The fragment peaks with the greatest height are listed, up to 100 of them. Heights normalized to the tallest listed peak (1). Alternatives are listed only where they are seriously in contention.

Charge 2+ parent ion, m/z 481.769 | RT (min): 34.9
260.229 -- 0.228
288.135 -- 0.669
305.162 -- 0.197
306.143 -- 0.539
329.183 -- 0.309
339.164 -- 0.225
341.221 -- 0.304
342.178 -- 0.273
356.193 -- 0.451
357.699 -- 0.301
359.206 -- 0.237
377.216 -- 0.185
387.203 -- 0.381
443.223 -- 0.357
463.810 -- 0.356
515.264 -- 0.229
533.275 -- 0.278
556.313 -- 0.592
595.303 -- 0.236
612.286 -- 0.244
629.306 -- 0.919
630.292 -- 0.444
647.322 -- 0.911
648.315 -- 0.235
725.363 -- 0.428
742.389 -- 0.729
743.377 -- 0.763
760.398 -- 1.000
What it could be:
1. GFTVQNLLA 0.95
Mods: none
Calculated monoisotopic mass: 961.5233 Da
Backbone bonds with an ion: 4 of 8
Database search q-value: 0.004
Protein match: DUF2378 family protein (MXAN_0658, Q1DEJ7)
Location: 12-20
Observed mass: 961.523 Da
Termini: one end was not made by the enzyme
Residues whose order the peaks leave open: G1-T3, V4-Q5, L8-A9
Peak annotations:
288.135 → b3-18
306.143 → b3
329.183 → internal TVQ
341.221 → internal NLL
342.178 → internal VQN
356.193 → internal QNL
387.203 → b4-18
443.223 → internal TVQN
515.264 → b5-18
533.275 → b5
629.306 → b6-18
630.292 → b6-17
647.322 → b6
742.389 → b7-18
743.377 → b7-17
760.398 → b7

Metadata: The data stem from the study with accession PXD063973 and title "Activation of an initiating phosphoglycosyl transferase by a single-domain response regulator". The sample material stems from Myxococcus xanthus DK 1622. Sample details: strain: DK1622 background; material: cells. The protease used was trypsin. The spectra come from Orbitrap Exploris 480, and fragmentation was by HCD.